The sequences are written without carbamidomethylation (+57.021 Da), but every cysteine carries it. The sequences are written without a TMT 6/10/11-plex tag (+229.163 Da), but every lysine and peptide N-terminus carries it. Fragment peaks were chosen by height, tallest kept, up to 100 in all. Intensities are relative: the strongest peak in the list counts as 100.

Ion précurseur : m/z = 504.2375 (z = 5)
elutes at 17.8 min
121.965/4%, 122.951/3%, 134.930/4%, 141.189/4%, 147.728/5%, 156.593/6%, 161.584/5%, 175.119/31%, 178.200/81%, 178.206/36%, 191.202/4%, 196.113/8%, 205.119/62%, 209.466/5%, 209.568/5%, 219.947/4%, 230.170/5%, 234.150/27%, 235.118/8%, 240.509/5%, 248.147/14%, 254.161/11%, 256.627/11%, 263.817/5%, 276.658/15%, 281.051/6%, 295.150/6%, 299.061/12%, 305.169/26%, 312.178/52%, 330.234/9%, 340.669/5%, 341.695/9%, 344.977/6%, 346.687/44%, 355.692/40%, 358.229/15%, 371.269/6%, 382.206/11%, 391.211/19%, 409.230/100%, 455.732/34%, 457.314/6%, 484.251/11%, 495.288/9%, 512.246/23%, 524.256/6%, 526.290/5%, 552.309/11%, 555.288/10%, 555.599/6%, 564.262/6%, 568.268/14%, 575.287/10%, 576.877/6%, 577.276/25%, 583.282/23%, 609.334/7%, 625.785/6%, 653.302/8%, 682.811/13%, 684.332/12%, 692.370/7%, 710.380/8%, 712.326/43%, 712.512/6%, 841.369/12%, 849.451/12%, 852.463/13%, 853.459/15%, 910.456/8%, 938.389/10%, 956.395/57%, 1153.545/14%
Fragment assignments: 175.119 = y1 | 312.178 = y2 | 156.593 = y2^2+ | 409.230 = y3 | 205.119 = y3^2+ | 524.256 = y4 | 653.302 = y5 | 682.811 = y11^2+ | 358.229 = b2 | 495.288 = b3 | 248.147 = b3^2+ | 552.309 = b4 | 276.658 = b4^2+ | 609.334 = b5 | 305.169 = b5^2+ | 710.380 = b6 | 355.692 = b6^2+ | 391.211 = b7^2+ | 910.456 = b8 | 455.732 = b8^2+ | 1153.545 = b10 | 577.276 = b10^2+ | 555.599 = b14^3+ | 295.150 = y2-NH3 | 692.370 = b6-H2O | 346.687 = b6-H2O^2+ | 382.206 = b7-H2O^2+ | 568.268 = b10-H2O^2+ | 330.234 = a2 | 235.118 = internal-PH | 254.161 = internal-PR | 512.246 = internal-PREE | 583.282 = internal-PREEA | 712.326 = internal-PREEAE | 230.170 = intact tag
Match: GAHGGTAEQDPREEAEEDPHR (confident, 99%)
Modifications: only the fixed ones
Chemical formula: C99[13C]4H158N33[15N]O40
Calculated mass: 2516.1479 Da
Matched intensity: 62%
Cleavages seen: 14 of 20
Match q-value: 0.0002
Protein match: Band 4.1-like protein 2 (Epb41l2, O70318)
Measured neutral mass: 2516.151 Da
Stretches of unproven order: G1-A2, Q9-D10, P11-E14, A15-E16

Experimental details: Sample from Mus musculus. Digestion: trypsin. Instrument used: Orbitrap Fusion Lumos. Fragmentation used: HCD.